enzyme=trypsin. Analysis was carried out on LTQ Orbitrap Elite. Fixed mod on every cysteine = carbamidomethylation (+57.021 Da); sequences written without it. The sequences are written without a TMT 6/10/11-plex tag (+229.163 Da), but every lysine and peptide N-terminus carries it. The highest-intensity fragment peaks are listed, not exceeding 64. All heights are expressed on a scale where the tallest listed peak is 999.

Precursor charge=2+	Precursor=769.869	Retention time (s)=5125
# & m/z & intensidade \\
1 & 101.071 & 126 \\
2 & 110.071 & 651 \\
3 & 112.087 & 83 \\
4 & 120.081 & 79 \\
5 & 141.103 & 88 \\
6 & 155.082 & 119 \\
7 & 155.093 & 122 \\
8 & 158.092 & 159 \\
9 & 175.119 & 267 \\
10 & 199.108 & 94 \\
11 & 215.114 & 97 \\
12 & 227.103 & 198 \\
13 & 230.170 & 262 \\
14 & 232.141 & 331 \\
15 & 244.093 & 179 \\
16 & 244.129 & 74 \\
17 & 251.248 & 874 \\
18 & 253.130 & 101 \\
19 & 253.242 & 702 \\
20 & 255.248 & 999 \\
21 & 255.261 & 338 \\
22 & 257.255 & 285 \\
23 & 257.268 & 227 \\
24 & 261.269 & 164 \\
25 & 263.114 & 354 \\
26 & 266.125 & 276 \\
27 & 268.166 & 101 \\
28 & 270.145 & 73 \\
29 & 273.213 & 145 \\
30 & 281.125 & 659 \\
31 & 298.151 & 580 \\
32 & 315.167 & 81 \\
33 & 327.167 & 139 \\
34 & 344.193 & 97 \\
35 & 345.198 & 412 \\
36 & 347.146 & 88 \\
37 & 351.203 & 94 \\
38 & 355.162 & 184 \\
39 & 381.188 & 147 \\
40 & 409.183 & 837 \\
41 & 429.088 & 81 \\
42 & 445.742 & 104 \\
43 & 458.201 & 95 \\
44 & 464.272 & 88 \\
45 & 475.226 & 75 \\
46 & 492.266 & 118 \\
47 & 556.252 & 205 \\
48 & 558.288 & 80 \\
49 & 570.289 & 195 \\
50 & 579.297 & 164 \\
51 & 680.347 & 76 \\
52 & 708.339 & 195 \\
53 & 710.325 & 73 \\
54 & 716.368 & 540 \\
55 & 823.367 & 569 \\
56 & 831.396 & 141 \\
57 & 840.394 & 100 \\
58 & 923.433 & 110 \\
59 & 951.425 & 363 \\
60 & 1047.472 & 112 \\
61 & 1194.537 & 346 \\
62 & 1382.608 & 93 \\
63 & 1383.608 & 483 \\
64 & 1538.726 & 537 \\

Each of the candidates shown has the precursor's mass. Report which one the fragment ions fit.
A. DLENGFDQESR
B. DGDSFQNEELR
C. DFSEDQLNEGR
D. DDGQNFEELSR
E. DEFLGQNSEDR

Choice C, DFSEDQLNEGR.

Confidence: firm, 99%
Peak annotations:
101.071 immonium Q
112.087 immonium R-NH3
120.081 immonium F
158.092 y1-NH3
175.119 y1
215.114 y2-NH3
230.170 intact tag
232.141 y2
345.198 b1
458.201 y4-NH3
464.272 a2
475.226 y4
492.266 b2
579.297 b3
680.347 a4
708.339 b4
716.368 y6
823.367 b5
831.396 y7
923.433 a6
951.425 b6
1047.472 y9
1194.537 y10
1538.726 precursor